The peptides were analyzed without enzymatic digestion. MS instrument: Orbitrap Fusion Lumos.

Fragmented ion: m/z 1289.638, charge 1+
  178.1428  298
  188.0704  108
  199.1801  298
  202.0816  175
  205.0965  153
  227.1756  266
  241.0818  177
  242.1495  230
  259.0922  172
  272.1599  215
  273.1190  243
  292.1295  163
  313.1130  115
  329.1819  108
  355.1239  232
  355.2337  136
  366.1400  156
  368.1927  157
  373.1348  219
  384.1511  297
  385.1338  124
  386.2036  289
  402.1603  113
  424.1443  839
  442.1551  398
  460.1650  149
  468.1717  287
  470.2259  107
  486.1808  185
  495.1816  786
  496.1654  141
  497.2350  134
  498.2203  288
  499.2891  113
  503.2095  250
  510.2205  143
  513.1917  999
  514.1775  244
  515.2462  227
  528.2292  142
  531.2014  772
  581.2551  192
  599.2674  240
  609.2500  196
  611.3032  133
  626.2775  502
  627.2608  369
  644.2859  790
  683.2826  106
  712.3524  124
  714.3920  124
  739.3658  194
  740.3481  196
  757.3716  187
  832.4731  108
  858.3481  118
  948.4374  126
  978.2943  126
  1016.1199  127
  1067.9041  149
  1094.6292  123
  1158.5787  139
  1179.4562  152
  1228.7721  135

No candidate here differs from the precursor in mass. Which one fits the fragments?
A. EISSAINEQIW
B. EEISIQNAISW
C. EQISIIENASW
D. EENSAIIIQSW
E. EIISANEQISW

Choose D, EENSAIIIQSW.

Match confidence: 99%
Peak identities: 205.0965 = y1, 292.1295 = y2, 259.0922 = b2, 373.1348 = b3, 460.1650 = b4, 531.2014 = b5, 644.2859 = b6, 757.3716 = b7, 513.1917 = b5-H2O, 514.1775 = b5-NH3, 626.2775 = b6-H2O, 627.2608 = b6-NH3, 739.3658 = b7-H2O, 740.3481 = b7-NH3, 503.2095 = a5, 272.1599 = internal-SAI, 273.1190 = internal-NSA, 329.1819 = internal-IQS, 355.2337 = internal-IIQ, 386.2036 = internal-NSAI, 402.1603 = internal-ENSA